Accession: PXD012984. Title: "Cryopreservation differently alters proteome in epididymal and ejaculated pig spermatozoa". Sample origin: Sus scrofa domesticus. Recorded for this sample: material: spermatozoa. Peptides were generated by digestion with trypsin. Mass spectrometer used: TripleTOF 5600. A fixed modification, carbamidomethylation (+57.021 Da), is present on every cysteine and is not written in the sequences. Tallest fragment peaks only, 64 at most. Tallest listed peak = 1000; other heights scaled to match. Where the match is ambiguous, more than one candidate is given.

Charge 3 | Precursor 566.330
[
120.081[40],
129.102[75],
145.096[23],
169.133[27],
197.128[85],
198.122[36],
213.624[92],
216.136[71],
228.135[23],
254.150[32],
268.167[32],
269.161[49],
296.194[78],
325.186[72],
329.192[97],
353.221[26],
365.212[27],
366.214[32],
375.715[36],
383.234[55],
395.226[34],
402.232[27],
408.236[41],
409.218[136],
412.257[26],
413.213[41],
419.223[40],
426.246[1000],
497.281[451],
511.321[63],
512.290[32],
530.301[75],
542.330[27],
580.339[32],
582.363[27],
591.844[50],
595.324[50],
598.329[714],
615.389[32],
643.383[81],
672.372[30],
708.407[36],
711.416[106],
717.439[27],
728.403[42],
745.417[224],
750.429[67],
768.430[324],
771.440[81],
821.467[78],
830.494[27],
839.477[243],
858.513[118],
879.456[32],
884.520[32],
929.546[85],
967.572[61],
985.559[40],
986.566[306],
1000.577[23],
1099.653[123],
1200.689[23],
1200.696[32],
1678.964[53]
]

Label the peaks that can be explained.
{"120.081": "Imm-F", "169.133": "internal PV-CO", "197.128": "internal PV", "198.122": "b2-H2O", "213.624": "y4²⁺", "216.136": "b2", "296.194": "internal PVV", "329.192": "y3", "375.715": "y8-H2O²⁺", "395.226": "b4-NH3", "408.236": "y4-H2O", "409.218": "y4-NH3", "412.257": "b4", "426.246": "y4", "497.281": "y5", "511.321": "b5", "530.301": "internal PVVSF", "580.339": "b6-H2O", "591.844": "b12-H2O²⁺", "598.329": "y6", "643.383": "internal PVVSFI", "711.416": "y7", "728.403": "b7-NH3", "745.417": "b7", "750.429": "y8-H2O", "768.430": "y8", "821.467": "y9-H2O", "839.477": "y9", "858.513": "b8", "929.546": "b9", "986.566": "b10", "1099.653": "b11", "1200.696": "b12"}

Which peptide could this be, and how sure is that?
1. SKPVVSFIAGLTAPPGR [95%]

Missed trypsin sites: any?
No missed cleavages.

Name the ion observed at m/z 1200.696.
At m/z 1200.696 the ion is b12, which denotes the first 12 residues (SKPVVSFIAGLT), charge 1+.

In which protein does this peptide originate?
Succinate--CoA ligase [ADP/GDP-forming] subunit alpha, mitochondrial (SUCLG1, O19069), residues 279 to 295.